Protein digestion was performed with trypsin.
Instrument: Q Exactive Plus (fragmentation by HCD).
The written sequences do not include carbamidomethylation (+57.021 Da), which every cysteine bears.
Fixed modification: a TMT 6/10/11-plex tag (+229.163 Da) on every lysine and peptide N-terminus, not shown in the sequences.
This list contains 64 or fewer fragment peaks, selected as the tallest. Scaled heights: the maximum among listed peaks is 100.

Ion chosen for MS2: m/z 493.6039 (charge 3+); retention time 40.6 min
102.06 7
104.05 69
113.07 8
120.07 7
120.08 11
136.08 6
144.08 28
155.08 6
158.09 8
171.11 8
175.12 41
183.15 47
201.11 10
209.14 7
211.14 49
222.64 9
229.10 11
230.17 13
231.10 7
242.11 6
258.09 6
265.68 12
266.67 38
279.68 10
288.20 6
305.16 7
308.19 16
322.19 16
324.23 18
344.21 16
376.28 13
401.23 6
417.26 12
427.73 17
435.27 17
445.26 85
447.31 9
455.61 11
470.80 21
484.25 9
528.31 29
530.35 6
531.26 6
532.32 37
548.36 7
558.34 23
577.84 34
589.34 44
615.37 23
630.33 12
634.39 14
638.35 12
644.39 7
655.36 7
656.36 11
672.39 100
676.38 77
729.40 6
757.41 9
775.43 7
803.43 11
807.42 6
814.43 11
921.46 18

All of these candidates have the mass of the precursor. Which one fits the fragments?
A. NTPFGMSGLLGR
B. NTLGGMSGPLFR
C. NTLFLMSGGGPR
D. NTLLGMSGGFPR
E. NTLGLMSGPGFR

B = NTLGGMSGPLFR.

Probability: 99%
Ion assignments: 104.05 -> immonium M, 120.08 -> immonium F, 155.08 -> int GP, 158.09 -> y1-NH3, 171.11 -> int LG, 175.12 -> y1, 183.15 -> int PL-CO, 211.14 -> int PL, 230.17 -> cleaved tag, 242.11 -> int SGP, 266.67 -> y4++, 305.16 -> y2-NH3, 322.19 -> y2, 344.21 -> b1, 417.26 -> a2, 435.27 -> y3, 445.26 -> b2, 530.35 -> a3, 532.32 -> y4, 558.34 -> b3, 589.34 -> y5, 615.37 -> b4, 644.39 -> a5, 655.36 -> b5-NH3, 672.39 -> b5, 676.38 -> y6, 775.43 -> a6, 803.43 -> b6, 807.42 -> y7, 921.46 -> y9